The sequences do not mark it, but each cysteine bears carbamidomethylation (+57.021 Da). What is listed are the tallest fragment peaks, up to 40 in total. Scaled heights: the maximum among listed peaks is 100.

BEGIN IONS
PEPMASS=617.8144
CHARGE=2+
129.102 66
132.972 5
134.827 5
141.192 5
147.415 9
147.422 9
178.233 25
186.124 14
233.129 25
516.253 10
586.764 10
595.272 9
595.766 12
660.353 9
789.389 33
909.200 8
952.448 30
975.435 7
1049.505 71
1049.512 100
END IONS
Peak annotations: 660.35 (y6), 789.39 (y7), 952.45 (y8), 1049.51 (y9), 186.12 (b2), 129.10 (y1-H2O), 516.25 (y9-H2O++)
Sequence: GKPYEFHTGAK (90%)
PTMs: none
Theoretical neutral mass: 1233.6142 Da
Precursor mass error: +0.0 ppm
Protein match: Protein CLP1 homolog (LOC113504921, A0A7E5WR60)
Location: 47-57
Species: Trichoplusia ni
Residues the ladder does not order: G1-K2, F6-K11

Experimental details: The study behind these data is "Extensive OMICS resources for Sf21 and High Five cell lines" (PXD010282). Organisms in this study: Spodoptera frugiperda and Trichoplusia ni. The digestion used trypsin. The peak lists were processed by MaxQuant, which moves fragments of known charge to their 1+ m/z.